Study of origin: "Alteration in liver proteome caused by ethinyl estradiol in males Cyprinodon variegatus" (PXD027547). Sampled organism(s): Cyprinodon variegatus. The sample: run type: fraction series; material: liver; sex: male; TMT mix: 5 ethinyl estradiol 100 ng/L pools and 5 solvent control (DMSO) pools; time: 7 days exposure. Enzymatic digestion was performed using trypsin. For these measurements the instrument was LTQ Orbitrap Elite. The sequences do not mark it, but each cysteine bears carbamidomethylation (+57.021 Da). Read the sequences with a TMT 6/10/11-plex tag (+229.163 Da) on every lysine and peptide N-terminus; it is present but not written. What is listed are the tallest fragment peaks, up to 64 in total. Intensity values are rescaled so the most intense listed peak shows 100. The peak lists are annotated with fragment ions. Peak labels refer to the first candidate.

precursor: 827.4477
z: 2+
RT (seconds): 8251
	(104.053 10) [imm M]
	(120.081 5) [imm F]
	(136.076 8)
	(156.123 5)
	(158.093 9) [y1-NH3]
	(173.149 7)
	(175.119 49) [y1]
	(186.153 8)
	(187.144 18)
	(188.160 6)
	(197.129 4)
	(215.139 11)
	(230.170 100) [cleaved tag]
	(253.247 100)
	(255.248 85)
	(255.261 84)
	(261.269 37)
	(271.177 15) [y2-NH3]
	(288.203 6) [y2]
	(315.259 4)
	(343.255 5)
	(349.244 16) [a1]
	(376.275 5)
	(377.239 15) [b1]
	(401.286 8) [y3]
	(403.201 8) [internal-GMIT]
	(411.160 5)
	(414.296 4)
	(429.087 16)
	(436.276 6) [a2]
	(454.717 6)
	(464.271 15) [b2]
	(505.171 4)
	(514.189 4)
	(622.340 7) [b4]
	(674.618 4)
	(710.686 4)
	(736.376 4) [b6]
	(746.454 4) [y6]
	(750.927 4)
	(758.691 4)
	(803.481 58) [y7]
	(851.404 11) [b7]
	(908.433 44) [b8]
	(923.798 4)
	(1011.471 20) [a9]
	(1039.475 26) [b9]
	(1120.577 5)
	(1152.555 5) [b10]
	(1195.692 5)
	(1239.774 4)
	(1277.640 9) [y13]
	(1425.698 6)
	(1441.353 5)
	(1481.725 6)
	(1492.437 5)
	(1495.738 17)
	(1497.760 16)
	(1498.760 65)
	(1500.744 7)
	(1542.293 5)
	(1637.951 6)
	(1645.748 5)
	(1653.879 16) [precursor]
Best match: FSASGGDGMITILR
Confidence: 99%
Modifications: only the fixed ones
Chemical formula: C69[13C]4H121N18[15N]O22S
Calculated mass: 1652.8759 Da
Intensity explained: 44%
Bonds covered: 11 of 13
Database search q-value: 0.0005
Protein: Arachidonate 15-lipoxygenase B-like (A0A3Q2GQK1)
Position in protein: 426-439
Stretches of unproven order: A3-S4